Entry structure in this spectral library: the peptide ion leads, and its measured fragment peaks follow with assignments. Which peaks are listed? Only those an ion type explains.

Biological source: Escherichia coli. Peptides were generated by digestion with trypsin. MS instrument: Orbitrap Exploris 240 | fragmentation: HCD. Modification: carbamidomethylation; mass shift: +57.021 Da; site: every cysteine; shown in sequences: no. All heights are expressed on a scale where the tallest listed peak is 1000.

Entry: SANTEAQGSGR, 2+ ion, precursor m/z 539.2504
[131.082]=529 a2
[159.077]=314 b2
[175.120]=88 y1
[273.121]=90 b3
[374.167]=92 b4
[376.191]=433 y4
[451.208]=128 y9-H2O++
[451.710]=172 y9-NH3++
[487.235]=119 y5-NH3
[504.255]=281 y5
[575.291]=1000 y6
[704.337]=706 y7
[805.379]=390 y8
[902.389]=249 y9-NH3
[919.423]=246 y9
Confidence: almost certain